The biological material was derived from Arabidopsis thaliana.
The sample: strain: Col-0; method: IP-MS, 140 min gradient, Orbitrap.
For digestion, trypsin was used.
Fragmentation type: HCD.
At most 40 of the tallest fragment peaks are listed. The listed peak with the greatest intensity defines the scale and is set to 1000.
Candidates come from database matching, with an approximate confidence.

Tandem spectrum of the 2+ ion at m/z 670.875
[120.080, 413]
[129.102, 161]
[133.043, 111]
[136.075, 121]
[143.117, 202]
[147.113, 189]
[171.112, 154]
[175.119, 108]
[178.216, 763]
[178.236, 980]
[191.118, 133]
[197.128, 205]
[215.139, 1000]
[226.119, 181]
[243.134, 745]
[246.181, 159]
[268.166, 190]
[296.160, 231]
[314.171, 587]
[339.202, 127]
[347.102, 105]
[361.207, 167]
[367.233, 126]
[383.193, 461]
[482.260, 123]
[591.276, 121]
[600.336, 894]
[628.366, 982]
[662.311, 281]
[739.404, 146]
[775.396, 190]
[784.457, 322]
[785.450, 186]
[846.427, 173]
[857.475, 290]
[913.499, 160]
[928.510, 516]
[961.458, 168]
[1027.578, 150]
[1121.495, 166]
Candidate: ELAVATQPAVDVK (confident)
PTMs: none; Calculated mass: 1339.7347 Da; Share of listed intensity explained: 53%; Backbone bonds with an ion: 8 of 12; Observed mass: 1339.735 Da; Order not fixed by the main ion series: E1-L2, T6-Q7, P8-V10
Interpreted peaks: 215.139 (a2), 628.366 (y6), 243.134 (b2), 314.171 (b3), 928.510 (y9), 383.193 (internal-PAVD), 857.475 (y8), 296.160 (b3-H2O), 143.117 (internal-AV-CO), 268.166 (internal-PAV), 147.113 (y1), 226.119 (internal-QP), 361.207 (y3), 129.102 (y1-H2O), 246.181 (y2), 171.112 (internal-AV), 1027.578 (y10), 739.404 (y7-NH3), 482.260 (internal-PAVDV)